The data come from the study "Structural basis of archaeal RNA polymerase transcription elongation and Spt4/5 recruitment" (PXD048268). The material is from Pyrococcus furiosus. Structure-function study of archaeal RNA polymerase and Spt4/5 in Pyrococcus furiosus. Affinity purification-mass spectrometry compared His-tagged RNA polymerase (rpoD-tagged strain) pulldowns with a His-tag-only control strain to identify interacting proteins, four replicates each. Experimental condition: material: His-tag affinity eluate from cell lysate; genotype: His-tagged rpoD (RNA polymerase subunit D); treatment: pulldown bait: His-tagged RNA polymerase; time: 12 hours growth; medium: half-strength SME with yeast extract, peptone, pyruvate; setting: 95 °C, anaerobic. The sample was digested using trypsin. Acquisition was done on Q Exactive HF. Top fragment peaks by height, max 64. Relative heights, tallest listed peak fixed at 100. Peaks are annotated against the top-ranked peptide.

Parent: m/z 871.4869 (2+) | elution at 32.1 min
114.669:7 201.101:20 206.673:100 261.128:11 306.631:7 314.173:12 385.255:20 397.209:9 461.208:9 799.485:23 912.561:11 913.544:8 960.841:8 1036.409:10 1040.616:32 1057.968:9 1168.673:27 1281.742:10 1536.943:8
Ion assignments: 1040.616: y9 | 1168.673: y10 | 799.485: y7 | 385.255: y3 | 314.173: b3 | 261.128: int. IM[Oxidation] | 912.561: y8 | 1281.742: y11 | 461.208: b4 | 397.209: b4-CH4SO
Proposed sequence: AEIM[Oxidation]LQQLTGQKPIR - 99%
Monoisotopic mass: 1740.9556 Da
Cleavages seen: 7 of 14
Residues whose order the peaks leave open: A1-I3, T9-K12, P13-R15